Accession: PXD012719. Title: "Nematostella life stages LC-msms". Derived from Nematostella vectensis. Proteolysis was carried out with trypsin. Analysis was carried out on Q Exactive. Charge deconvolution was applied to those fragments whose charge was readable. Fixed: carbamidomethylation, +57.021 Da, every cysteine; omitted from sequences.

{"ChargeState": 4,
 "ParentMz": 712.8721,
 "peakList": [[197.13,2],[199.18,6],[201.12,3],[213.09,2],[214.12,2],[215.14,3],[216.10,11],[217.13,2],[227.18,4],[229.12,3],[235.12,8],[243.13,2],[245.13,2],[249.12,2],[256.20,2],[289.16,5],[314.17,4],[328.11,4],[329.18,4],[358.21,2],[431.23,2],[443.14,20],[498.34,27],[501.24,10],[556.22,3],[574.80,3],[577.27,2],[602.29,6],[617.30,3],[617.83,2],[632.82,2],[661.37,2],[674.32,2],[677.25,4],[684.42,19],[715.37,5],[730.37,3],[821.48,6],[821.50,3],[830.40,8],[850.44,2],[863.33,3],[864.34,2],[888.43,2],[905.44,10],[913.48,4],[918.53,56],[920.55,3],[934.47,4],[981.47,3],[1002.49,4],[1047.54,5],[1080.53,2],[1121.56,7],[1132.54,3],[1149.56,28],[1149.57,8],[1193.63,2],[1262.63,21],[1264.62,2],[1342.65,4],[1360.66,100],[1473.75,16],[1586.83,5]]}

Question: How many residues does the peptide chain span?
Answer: The peptide is 24 residues long.

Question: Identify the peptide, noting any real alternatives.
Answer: TNLGFKEDPFILLPDDDPHWPIIR
Estimated confidence: confident, 99%

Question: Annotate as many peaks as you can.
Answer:
498.34 y4
684.42 y5
821.48 y6
918.53 y7
574.80 y9²⁺
1360.66 y11
1473.75 y12
1586.83 y13
216.10 b2
329.18 b3
661.37 b6
905.44 b8
1002.49 b9
1149.56 b10
1262.63 b11
1342.65 y11-H2O
1132.54 b10-NH3
199.18 internal IL-CO
213.09 internal DP
217.13 internal PF-CO
227.18 internal IL
235.12 internal PH
245.13 internal PF
328.11 internal PDD
358.21 internal PFI
443.14 internal PDDD
677.25 internal PDDDPH

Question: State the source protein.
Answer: tRNA (cytosine(34)-C(5))-methyltransferase (NEMVEDRAFT_v1g20689, A7SAM8), residues 471 to 494.

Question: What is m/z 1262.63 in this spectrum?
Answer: m/z 1262.63 is labelled b11, which refers to the first 11 residues (TNLGFKEDPFI), charge 1+.